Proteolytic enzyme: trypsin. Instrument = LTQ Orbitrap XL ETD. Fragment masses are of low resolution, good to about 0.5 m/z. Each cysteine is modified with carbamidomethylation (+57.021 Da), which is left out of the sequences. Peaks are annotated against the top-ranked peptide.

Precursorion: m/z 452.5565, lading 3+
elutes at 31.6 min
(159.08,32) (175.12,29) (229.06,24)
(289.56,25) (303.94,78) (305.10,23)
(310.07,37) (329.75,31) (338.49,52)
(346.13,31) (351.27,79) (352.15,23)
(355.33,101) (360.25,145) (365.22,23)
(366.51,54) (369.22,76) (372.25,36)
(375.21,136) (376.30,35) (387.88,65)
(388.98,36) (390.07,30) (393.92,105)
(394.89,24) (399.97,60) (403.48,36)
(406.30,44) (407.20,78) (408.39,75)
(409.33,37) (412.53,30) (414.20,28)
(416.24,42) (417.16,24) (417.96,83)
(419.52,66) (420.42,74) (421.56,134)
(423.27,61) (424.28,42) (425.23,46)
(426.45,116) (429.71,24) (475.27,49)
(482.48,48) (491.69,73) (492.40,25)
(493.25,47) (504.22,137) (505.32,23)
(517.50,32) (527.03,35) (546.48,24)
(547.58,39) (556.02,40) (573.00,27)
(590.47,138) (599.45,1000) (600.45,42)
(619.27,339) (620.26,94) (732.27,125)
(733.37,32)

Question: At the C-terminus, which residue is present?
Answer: Arginine, symbol R.

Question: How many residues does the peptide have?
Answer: Length: 12 residues.

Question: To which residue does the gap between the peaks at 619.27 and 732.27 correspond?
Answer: Gap of 113.00 observed, consistent with residue mass 113.08 for leucine or isoleucine (L/I).

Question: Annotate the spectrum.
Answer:
  175.12 y1
  375.21 y3
  504.22 y4
  619.27 y5
  732.27 y6
  599.45 y10 2+
  159.08 b2
  426.45 b8 2+
  590.47 y10-H2O 2+
  493.25 b5-H2O
  360.25 b7-H2O 2+
  417.96 b8-H2O 2+
  376.30 y3 isotope
  505.32 y4 isotope
  620.26 y5 isotope
  733.37 y6 isotope

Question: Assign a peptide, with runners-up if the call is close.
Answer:
1. GTSQHILDEAER: 0.99